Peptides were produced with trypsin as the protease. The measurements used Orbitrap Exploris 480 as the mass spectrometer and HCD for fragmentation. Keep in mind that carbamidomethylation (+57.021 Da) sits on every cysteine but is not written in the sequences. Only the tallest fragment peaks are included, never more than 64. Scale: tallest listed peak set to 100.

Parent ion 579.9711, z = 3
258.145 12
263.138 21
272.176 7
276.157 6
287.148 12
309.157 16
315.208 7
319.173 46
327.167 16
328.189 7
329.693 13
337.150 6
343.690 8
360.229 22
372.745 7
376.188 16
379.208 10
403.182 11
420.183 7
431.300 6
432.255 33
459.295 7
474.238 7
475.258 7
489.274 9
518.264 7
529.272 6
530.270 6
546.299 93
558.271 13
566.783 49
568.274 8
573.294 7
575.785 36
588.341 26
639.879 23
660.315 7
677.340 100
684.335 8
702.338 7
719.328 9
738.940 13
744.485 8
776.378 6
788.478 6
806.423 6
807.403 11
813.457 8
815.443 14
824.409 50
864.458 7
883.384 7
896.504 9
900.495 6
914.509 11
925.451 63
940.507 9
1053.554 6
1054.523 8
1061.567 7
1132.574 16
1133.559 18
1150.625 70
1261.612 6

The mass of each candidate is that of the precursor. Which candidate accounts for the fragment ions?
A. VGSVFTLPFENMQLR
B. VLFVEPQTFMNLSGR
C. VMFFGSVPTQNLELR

The answer is B. Matched ions (b and y): 0 for A, 13 for B and 0 for C.

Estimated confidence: near certain
Annotation:
int LSG 258.145
int PQT-H2O 309.157
y3 319.173
int PQT 327.167
b3 360.229
int FVE 376.188
a4 431.300
y4 432.255
b4 459.295
int PQTF 474.238
int LFVE 489.274
y9-H2O++ 518.264
y5-NH3 529.272
y5 546.299
y10-H2O++ 566.783
y10++ 575.785
b5 588.341
y6-NH3 660.315
y6 677.340
b7 813.457
y7 824.409
b8-H2O 896.504
b8 914.509
y8 925.451
b9 1061.567
y10-H2O 1132.574
y10-NH3 1133.559
y11-H2O 1261.612